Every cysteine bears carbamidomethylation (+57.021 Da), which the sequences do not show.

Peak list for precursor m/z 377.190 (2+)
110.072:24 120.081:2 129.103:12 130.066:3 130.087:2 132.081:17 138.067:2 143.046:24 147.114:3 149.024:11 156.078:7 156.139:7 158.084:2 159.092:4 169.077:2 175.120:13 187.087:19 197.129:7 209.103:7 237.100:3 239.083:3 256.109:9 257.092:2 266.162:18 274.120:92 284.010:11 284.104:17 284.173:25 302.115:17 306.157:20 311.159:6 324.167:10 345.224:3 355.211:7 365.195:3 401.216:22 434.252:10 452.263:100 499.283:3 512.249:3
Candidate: DWPAHK (confidence 0.90)
PTMs: none
Chemical formula: C35H48N10O9
Monoisotopic mass: 752.3606 Da
Explained intensity: 66%
Bonds covered: 4 of 5
Taxon: Homo sapiens
Neutral mass: 752.365 Da
Residues whose order the peaks leave open: D1-W2
Labelled peaks: 110.072 [immonium H]; 129.103 [y1-H2O]; 130.087 [y1-NH3]; 147.114 [y1]; 159.092 [immonium W]; 209.103 [int. AH]; 266.162 [y2-H2O]; 274.120 [a2]; 284.104 [b2-H2O]; 284.173 [y2]; 302.115 [b2]; 306.157 [int. PAH]; 311.159 [y5-NH3++]; 355.211 [y3]; 434.252 [y4-H2O]; 452.263 [y4]

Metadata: The sample is from Homo sapiens. The proteins had been digested by trypsin. The spectra were recorded with HCD fragmentation.